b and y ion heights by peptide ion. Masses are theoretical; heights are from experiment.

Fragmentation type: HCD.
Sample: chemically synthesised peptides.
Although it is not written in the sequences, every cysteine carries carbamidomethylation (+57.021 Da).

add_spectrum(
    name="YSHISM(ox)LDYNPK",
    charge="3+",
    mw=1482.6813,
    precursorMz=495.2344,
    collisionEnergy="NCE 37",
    MZ=[147.113, 194.584, 244.166, 251.103, 294.642, 318.653, 358.208, 368.160, 388.162, 501.246, 521.272, 588.278, 636.299, 735.313, 749.383, 848.397, 963.424, 983.450, 1096.534],
    relInt=[0.138, 0.005, 1.000, 0.122, 0.028, 0.007, 0.157, 0.020, 0.294, 0.091, 0.309, 0.138, 0.360, 0.079, 0.135, 0.007, 0.010, 0.014, 0.007],
    assignment=["y1", "b3^2", "y2", "b2", "b5^2", "y5^2", "y3", "b6^2", "b3", "b4", "y4", "b5", "y5", "b6", "y6", "b7", "b8", "y8", "y9"]
)

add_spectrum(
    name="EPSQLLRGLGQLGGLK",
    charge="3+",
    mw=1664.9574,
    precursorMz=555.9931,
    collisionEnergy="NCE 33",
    MZ=[147.113, 159.113, 227.103, 244.166, 260.197, 317.218, 374.240, 487.324, 499.809, 556.351, 612.893, 615.382, 672.404, 676.922, 720.438, 768.965, 842.509],
    relInt=[0.274, 0.018, 0.044, 0.088, 0.046, 0.048, 0.200, 0.152, 0.423, 1.000, 0.918, 0.068, 0.392, 0.205, 0.688, 0.030, 0.134],
    assignment=["y1", "y3^2", "b2", "y5^2", "y2", "y3", "y4", "y5", "y10^2", "y11^2", "y12^2", "y6", "y7", "y13^2", "y14^2", "y15^2", "y9"]
)

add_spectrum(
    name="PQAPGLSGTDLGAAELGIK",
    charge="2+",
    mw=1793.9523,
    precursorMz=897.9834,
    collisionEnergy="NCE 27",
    MZ=[147.113, 226.119, 260.197, 297.156, 317.218, 394.208, 430.302, 451.230, 559.345, 564.314, 630.382, 651.346, 701.419, 708.367, 749.909, 758.441, 785.428, 849.457, 871.525, 924.442, 986.552, 1037.526, 1087.599, 1144.621, 1165.585, 1231.653, 1236.622, 1344.737, 1365.664, 1401.758, 1478.749, 1498.811, 1569.848],
    relInt=[0.055, 0.612, 0.022, 1.000, 0.075, 0.021, 0.098, 0.030, 0.030, 0.118, 0.039, 0.056, 0.024, 0.014, 0.429, 0.091, 0.338, 0.023, 0.107, 0.032, 0.037, 0.017, 0.040, 0.109, 0.015, 0.171, 0.014, 0.026, 0.019, 0.042, 0.013, 0.412, 0.095],
    assignment=["y1", "b2", "y2", "b3", "y3", "b4", "y4", "b5", "y5", "b6", "y6", "b7", "y7", "b8", "y16^2", "y8", "y17^2", "y18^2", "y9", "b10", "y10", "b11", "y11", "y12", "b13", "y13", "b14", "y14", "b15", "y15", "b16", "y16", "y17"]
)

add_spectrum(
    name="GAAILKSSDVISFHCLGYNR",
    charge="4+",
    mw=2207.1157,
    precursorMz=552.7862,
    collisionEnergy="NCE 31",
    MZ=[129.066, 175.119, 200.103, 289.162, 307.145, 313.187, 426.271, 452.225, 460.214, 476.261, 494.238, 509.247, 533.748, 554.366, 577.264, 594.958, 622.331, 632.653, 633.806, 641.398, 670.347, 683.340, 694.026, 740.854, 782.361, 784.370, 827.886, 843.457, 891.933, 919.420, 942.525, 948.475, 1066.489, 1153.521, 1266.605],
    relInt=[0.509, 0.146, 0.371, 0.131, 0.013, 0.128, 0.027, 0.091, 0.675, 0.014, 0.103, 0.441, 0.229, 0.020, 1.000, 0.358, 0.396, 0.363, 0.705, 0.021, 0.191, 0.257, 0.540, 0.119, 0.786, 0.261, 0.898, 0.327, 0.333, 0.345, 0.115, 0.132, 0.105, 0.284, 0.067],
    assignment=["b2", "y1", "b3", "y2", "y7^3", "b4", "b5", "y3", "y7^2", "b14^3", "y12^3", "y4", "y8^2", "b6", "y9^2", "y15^3", "y5", "y16^3", "y10^2", "b7", "y17^3", "y11^2", "y18^3", "y12^2", "y6", "y13^2", "y14^2", "b9", "y15^2", "y7", "b10", "y16^2", "y8", "y9", "y10"]
)

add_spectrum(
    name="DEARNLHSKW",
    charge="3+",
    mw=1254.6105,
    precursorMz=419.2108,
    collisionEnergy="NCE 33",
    MZ=[205.097, 245.077, 279.145, 293.633, 316.114, 333.192, 335.687, 392.709, 418.704, 420.224, 462.220, 470.759, 472.215, 506.278, 526.268, 557.283, 570.799, 586.258, 699.342, 784.410, 836.401, 923.433],
    relInt=[0.356, 0.353, 0.298, 0.042, 0.036, 0.368, 0.080, 0.033, 0.293, 0.544, 0.228, 0.079, 0.313, 0.607, 0.457, 0.437, 0.142, 1.000, 0.771, 0.029, 0.277, 0.067],
    assignment=["y1", "b2", "y4^2", "b5^2", "b3", "y2", "y5^2", "y6^2", "b7^2", "y3", "b8^2", "y7^2", "b4", "y8^2", "b9^2", "y4", "y9^2", "b5", "b6", "y6", "b7", "b8"]
)

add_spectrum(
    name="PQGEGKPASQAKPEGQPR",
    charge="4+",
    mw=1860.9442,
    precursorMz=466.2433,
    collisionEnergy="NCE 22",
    MZ=[226.119, 299.153, 342.177, 383.198, 393.875, 412.183, 422.558, 457.252, 469.204, 484.264, 526.262, 546.285, 549.289, 584.807, 588.971, 590.309, 597.299, 633.333, 683.347],
    relInt=[0.292, 0.046, 0.236, 0.080, 0.045, 0.109, 0.777, 0.044, 0.045, 0.201, 0.109, 1.000, 0.115, 0.074, 0.352, 0.111, 0.244, 0.544, 0.162],
    assignment=["b2", "b6^2", "y6^2", "b8^2", "b12^3", "b4", "y12^3", "y4", "b5", "y14^3", "b11^2", "y16^3", "y10^2", "y11^2", "y17^3", "b12^2", "b6", "y12^2", "y6"]
)

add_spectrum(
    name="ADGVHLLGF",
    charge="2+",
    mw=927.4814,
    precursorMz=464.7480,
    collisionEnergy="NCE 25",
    MZ=[166.086, 187.071, 223.108, 244.093, 297.156, 336.192, 343.161, 353.698, 371.716, 382.208, 429.229, 449.276, 480.220, 586.335, 593.304, 685.403, 706.388, 742.425, 763.410, 857.452],
    relInt=[0.817, 0.370, 1.000, 0.046, 0.049, 0.047, 0.012, 0.013, 0.033, 0.023, 0.041, 0.026, 0.113, 0.138, 0.330, 0.041, 0.737, 0.571, 0.550, 0.297],
    assignment=["y1", "b2", "y2", "b3", "b6^2", "y3", "b4", "b7^2", "y7^2", "b8^2", "y8^2", "y4", "b5", "y5", "b6", "y6", "b7", "y7", "b8", "y8"]
)

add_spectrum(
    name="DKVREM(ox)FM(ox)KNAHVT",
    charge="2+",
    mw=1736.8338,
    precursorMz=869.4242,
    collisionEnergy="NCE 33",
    MZ=[110.071, 120.066, 219.134, 244.129, 343.198, 356.193, 427.230, 499.299, 541.273, 599.291, 628.341, 656.313, 669.368, 691.831, 760.361, 775.377, 809.895, 811.911, 816.403, 922.445, 1311.618, 1382.656],
    relInt=[0.259, 0.019, 0.051, 0.045, 0.030, 0.579, 0.144, 0.099, 0.122, 0.036, 0.108, 0.057, 0.129, 0.089, 0.901, 0.093, 1.000, 0.120, 0.036, 0.051, 0.040, 0.063],
    assignment=["imm H", "y1", "y2", "b2", "b3", "y3", "y4", "b4", "y5", "b9^2", "b5", "b10^2", "y6", "b11^2", "b12^2", "b6", "b13^2", "y13^2", "y7", "b7", "b10", "b11"]
)

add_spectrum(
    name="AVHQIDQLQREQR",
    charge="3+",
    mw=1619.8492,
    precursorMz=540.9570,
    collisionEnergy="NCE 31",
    MZ=[171.113, 175.119, 303.178, 308.172, 432.220, 436.230, 479.265, 517.275, 536.778, 549.314, 593.320, 657.350, 664.341, 725.879],
    relInt=[0.049, 0.103, 0.064, 0.196, 0.020, 0.068, 0.346, 0.156, 0.157, 0.023, 0.550, 1.000, 0.034, 0.626],
    assignment=["b2", "y1", "y2", "b3", "y3", "b4", "y7^2", "b9^2", "y8^2", "b5", "y9^2", "y10^2", "b6", "y11^2"]
)

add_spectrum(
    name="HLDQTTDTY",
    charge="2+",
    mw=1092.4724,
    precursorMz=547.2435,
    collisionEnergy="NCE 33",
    MZ=[182.081, 247.622, 251.150, 283.129, 298.145, 366.177, 398.156, 456.707, 494.236, 595.283, 696.331, 811.358, 912.406],
    relInt=[1.000, 0.009, 0.604, 0.491, 0.040, 0.254, 0.009, 0.083, 0.436, 0.271, 0.154, 0.802, 0.159],
    assignment=["y1", "b4^2", "b2", "y2", "b5^2", "b3", "y3", "b8^2", "b4", "b5", "b6", "b7", "b8"]
)

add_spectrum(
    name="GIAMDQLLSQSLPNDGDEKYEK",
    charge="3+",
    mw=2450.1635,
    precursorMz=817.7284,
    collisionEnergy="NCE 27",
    MZ=[147.113, 171.113, 242.150, 276.155, 373.190, 434.706, 439.219, 488.217, 549.241, 567.314, 597.767, 616.276, 654.309, 696.356, 697.825, 729.360, 761.855, 805.371, 842.444, 861.913, 868.405, 918.455, 929.476, 982.484, 1039.997, 1088.515, 1097.475, 1105.518, 1141.036, 1144.567, 1194.527, 1307.611, 1394.643, 1522.702, 1609.734],
    relInt=[0.098, 0.716, 0.887, 0.053, 0.069, 0.052, 0.104, 0.130, 0.030, 0.071, 0.917, 0.058, 0.133, 0.131, 0.142, 0.136, 0.090, 0.675, 0.091, 0.728, 0.232, 0.417, 0.044, 0.298, 0.800, 0.041, 0.121, 0.488, 1.000, 0.034, 0.970, 0.106, 0.128, 0.031, 0.096],
    assignment=["y1", "b2", "b3", "y2", "b4", "y7^2", "y3", "b5", "y9^2", "y4", "y10^2", "b6", "y11^2", "y5", "y12^2", "b7", "y13^2", "y14^2", "b8", "y15^2", "y7", "y16^2", "b9", "y17^2", "y18^2", "b20^2", "y9", "y19^2", "y20^2", "b11", "y10", "y11", "y12", "y13", "y14"]
)

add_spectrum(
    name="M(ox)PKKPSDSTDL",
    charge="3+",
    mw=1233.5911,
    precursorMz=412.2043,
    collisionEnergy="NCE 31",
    MZ=[132.102, 245.095, 247.129, 373.190, 400.702, 435.209, 444.218, 494.742, 501.285, 552.255, 800.397],
    relInt=[1.000, 0.088, 0.135, 0.081, 0.142, 0.089, 0.150, 0.057, 0.085, 0.344, 0.054],
    assignment=["y1", "b2", "y2", "b3", "b7^2", "y4", "b8^2", "b9^2", "b4", "b10^2", "b7"]
)

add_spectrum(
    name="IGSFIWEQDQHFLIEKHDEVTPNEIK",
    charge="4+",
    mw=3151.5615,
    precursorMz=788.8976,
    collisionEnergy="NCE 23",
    MZ=[147.113, 171.113, 258.145, 260.197, 405.213, 518.297, 591.293, 600.335, 650.342, 655.341, 693.029, 701.383, 704.377, 719.862, 731.371, 744.849, 774.057, 776.404, 800.451, 817.071, 818.069, 832.946, 857.933, 879.098, 906.481, 916.792, 922.454, 929.494, 961.478, 965.815, 975.010, 994.826, 1013.833, 1039.039, 1044.521, 1055.031, 1076.505, 1096.553, 1160.582, 1181.580, 1225.103, 1318.143],
    relInt=[0.048, 0.153, 0.134, 0.098, 0.245, 0.133, 0.185, 0.047, 0.011, 0.077, 0.035, 0.044, 0.044, 0.029, 0.052, 0.017, 0.114, 0.050, 0.029, 0.279, 0.120, 0.052, 0.011, 1.000, 0.058, 0.435, 0.030, 0.060, 0.022, 0.176, 0.033, 0.165, 0.314, 0.021, 0.054, 0.016, 0.029, 0.020, 0.030, 0.028, 0.037, 0.028],
    assignment=["y1", "b2", "b3", "y2", "b4", "b5", "y10^2", "y5", "y16^3", "y11^2", "y17^3", "y6", "b6", "y12^2", "y18^3", "b12^2", "y19^3", "y13^2", "y7", "y20^3", "b20^3", "y14^2", "b14^2", "y21^3", "y15^2", "y22^3", "b15^2", "y8", "b8", "y23^3", "y16^2", "y24^3", "y25^3", "y17^2", "y9", "b17^2", "b9", "y18^2", "y19^2", "y10", "y20^2", "y21^2"]
)